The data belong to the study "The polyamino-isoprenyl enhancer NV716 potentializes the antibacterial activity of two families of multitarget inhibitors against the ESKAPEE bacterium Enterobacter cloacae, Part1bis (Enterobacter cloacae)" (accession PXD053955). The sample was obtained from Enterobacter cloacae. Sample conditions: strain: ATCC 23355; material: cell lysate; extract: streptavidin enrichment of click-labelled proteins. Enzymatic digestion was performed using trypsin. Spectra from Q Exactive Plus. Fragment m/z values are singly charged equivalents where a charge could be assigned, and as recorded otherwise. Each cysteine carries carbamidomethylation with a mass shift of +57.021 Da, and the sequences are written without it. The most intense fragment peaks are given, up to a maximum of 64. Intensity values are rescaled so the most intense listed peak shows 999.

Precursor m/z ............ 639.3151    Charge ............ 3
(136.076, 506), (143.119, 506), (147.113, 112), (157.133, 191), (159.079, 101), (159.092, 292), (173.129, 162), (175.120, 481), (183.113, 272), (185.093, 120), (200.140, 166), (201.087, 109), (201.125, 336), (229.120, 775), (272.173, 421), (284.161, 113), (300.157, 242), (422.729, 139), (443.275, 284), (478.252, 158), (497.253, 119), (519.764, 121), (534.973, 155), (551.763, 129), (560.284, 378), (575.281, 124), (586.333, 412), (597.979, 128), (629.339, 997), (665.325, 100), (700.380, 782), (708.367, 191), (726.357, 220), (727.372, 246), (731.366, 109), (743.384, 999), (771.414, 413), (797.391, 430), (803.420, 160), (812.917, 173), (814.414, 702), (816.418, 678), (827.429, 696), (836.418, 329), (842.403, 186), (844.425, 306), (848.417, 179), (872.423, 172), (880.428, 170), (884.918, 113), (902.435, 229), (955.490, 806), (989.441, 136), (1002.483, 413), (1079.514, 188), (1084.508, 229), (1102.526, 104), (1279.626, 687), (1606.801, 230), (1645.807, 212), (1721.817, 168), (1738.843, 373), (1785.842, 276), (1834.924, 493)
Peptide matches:
#1 LDALREEQM(+15.99)ANGEK(+43.01)PR	0.90
PTMs: oxidation on M9 and carbamylation on K14; Mass error: +0.9 ppm; Explained intensity: 45%; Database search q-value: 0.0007; Measured neutral mass: 1914.923 Da; Order not shown by the fragments: L1-D2, L4-E7, G12-E13
Annotation: y6 743.384, y5 629.339, b8 955.490, b2 229.120, y7 814.414, b7 827.429, y1 175.120, y7-NH3 797.391, y2 272.173, y15-CH4SO 1738.843, a2 201.125, y14^2 844.425, y3 443.275, y15-NH3 1785.842, b3 300.157, b9-H2O 1084.508, y6-NH3 726.357, b8^2 478.252, b9^2 551.763, b9 1102.526